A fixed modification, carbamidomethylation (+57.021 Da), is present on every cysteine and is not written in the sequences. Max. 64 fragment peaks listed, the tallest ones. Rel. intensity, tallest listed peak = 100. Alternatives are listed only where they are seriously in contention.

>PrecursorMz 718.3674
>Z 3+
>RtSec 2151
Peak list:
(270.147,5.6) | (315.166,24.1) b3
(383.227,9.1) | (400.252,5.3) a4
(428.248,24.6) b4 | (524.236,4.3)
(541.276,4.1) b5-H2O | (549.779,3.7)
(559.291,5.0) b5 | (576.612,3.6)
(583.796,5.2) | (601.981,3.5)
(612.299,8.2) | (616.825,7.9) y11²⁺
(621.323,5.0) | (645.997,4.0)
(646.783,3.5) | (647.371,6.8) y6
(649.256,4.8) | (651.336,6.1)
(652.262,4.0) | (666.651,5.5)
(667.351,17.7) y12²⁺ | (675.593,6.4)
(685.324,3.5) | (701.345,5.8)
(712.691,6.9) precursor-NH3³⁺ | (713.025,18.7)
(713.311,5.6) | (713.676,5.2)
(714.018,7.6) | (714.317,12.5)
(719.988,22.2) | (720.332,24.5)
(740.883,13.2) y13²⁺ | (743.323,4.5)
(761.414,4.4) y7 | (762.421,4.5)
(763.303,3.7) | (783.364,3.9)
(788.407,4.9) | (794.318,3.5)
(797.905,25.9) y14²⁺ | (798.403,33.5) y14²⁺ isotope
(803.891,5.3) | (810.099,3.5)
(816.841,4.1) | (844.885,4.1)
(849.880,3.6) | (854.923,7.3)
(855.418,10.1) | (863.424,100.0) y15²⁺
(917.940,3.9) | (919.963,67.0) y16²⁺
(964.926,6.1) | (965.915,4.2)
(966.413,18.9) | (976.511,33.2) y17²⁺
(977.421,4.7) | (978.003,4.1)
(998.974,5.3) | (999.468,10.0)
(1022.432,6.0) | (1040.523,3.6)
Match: SNLLMNFTVDKENSTVNVK - firm, 99%
Modifications: none
Chemical formula: C92H153N25O32S
Error: -1.4 ppm
Share of listed intensity explained: 54%
Cleavages seen: 9 of 18
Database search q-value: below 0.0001

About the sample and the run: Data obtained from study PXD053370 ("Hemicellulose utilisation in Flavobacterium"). The sample analysed here came from Flavobacterium sp. F52. Whole-cell proteomics of Flavobacterium strains grown on xyloglucan versus glucose as sole carbon source to identify the machinery for xyloglucan utilisation. Triplicate cultures were compared by label-free quantification, revealing an induced polysaccharide utilisation locus (XyGUL). Experimental condition: material: whole cells; medium: minimal A medium with glucose. The sample was digested using trypsin. Measured on Orbitrap Fusion.